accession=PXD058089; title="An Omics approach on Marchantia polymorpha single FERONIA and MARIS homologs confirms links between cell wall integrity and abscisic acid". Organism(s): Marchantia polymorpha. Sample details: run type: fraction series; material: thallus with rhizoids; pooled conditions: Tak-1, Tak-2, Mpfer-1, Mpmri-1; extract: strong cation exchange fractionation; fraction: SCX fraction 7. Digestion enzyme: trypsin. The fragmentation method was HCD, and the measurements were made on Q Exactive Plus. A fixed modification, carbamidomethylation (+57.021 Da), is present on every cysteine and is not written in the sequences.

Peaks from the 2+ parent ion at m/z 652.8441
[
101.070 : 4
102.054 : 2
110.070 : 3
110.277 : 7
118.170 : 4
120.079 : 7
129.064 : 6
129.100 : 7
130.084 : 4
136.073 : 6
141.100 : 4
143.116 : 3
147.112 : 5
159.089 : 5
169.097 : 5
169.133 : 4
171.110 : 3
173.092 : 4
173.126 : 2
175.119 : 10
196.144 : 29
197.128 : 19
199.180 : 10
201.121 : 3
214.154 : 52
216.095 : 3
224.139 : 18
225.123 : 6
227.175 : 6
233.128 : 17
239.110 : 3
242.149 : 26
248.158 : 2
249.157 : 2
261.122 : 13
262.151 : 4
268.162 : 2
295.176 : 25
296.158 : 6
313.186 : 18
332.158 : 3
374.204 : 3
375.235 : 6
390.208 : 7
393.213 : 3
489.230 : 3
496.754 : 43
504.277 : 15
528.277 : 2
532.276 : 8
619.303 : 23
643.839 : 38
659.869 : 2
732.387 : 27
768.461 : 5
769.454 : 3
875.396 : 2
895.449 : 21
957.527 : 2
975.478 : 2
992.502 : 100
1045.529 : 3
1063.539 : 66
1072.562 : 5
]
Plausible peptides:
- QIAPYIDELSR (near certain, 99%)
Mods: none
Molecular formula: C58H93N15O19
Monoisotopic mass: 1303.6772 Da
Matched intensity: 77%
Bond coverage: 9 of 10
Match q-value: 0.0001
Measured neutral mass: 1303.674 Da
Order not shown by the fragments: Q1-I2
Assignments:
  101.070 a1
  102.054 imm(E)
  136.073 imm(Y)
  169.097 AP internal
  175.119 y1
  201.121 LS internal
  214.154 a2
  224.139 b2-H2O
  225.123 b2-NH3
  233.128 PY-CO internal
  242.149 b2
  261.122 PY internal
  262.151 y2
  295.176 b3-H2O
  296.158 b3-NH3
  313.186 b3
  332.158 APY internal
  374.204 PYI internal
  375.235 y3
  393.213 b4-NH3
  489.230 PYID internal
  496.754 y8 2+
  504.277 y4
  532.276 y9 2+
  619.303 y5
  643.839 precursor-H2O 2+
  732.387 y6
  895.449 y7
  975.478 y8-NH3
  992.502 y8
  1045.529 y9-H2O
  1063.539 y9